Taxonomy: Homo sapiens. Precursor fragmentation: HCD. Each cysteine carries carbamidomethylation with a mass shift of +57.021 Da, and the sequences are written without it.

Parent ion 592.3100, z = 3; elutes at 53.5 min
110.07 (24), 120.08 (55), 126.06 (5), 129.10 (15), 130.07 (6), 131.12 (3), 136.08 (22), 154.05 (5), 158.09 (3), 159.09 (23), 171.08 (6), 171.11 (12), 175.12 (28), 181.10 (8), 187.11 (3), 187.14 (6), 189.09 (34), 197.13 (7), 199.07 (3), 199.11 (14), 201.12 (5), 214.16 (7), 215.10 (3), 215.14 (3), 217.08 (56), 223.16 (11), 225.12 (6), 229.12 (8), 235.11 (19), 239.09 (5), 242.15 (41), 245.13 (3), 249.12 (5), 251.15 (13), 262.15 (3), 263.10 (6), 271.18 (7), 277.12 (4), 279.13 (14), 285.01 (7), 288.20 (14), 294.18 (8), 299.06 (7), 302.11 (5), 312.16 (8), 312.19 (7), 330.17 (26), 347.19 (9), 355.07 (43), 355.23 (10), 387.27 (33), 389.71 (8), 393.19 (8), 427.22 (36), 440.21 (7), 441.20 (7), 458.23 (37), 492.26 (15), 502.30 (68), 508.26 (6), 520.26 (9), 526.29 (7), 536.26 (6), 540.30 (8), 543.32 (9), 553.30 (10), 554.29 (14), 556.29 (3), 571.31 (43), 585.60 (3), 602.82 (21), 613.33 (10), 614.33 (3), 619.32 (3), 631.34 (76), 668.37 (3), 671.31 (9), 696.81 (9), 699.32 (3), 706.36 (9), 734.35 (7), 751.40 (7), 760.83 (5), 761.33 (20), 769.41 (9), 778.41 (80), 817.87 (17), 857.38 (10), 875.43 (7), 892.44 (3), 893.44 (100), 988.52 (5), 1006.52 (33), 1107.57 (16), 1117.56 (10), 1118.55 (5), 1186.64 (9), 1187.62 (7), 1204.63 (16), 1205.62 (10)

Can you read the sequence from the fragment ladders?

Precursor neutral mass is 1773.908 Da (m/z 592.3100, charge state 3+).

Take water plus a proton (19.018) as the start and read the y series from the C-terminus:
y1 175.12: +156.10 = R
y2 288.20: +113.08 = L/I
y3 387.27: +99.07 = V
y4 502.30: +115.03 = D
y5 631.34: +129.04 = E
y6 778.41: +147.07 = F
y7 893.44: +115.03 = D
y8 1006.52: +113.08 = L/I
y9 1107.57: +101.05 = T
y10 1204.63: +97.06 = P
MH+ minus the last y ion: 570.29 = residues not identified by this step

b series, N-terminal residue first, counted from a proton (1.007):
b2 217.08: +216.07 = perhaps D + T, or E + S (order unknown)
b3 330.17: +113.09 = L/I
b4 458.23: +128.06 = Q
b5 571.31: +113.08 = L/I
b6 668.37: +97.06 = P
b7 769.41: +101.04 = T

Result: (216.07 Da)LQLPTLDFEDVLR, incomplete where a mass is shown. Each L may be isoleucine.

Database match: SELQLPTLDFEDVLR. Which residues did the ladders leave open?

216.07 = SE (calculated 216.075)
The peptide's calculated mass is 1773.915 Da.

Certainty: very likely
Annotated peaks: immonium F at 120.08, y1-17 at 158.09, PT-28 internal at 171.11, y1 at 175.12, PT-18 internal at 181.10, DV-28 internal at 187.11, TL-28 internal at 187.14, a2 at 189.09, TL-18 internal at 197.13, b2-18 at 199.07, PT internal at 199.11, LD-28 internal at 201.12, LQ-28 internal at 214.16, DV internal at 215.10, TL internal at 215.14, b2 at 217.08, LD internal at 229.12, DF-28 internal at 235.11, LQ internal at 242.15, FE-28 internal at 249.12, DF internal at 263.10, y2-17 at 271.18, FE internal at 277.12, y2 at 288.20, LPT-18 internal at 294.18, b3-18 at 312.16, LPT internal at 312.19, b3 at 330.17, LQL internal at 355.23, y3 at 387.27, y6^2 at 389.71, PTLD internal at 427.22, b4-18 at 440.21, b4-17 at 441.20, b4 at 458.23, y4 at 502.30, a5 at 543.32, b5-18 at 553.30, y9^2 at 554.29, b5 at 571.31, y10^2 at 602.82, y5-18 at 613.33, y5 at 631.34, b6 at 668.37, b7-18 at 751.40, b7 at 769.41, y6 at 778.41, y7-18 at 875.43, y7 at 893.44, y8-18 at 988.52, y8 at 1006.52, y9 at 1107.57, y10 at 1204.63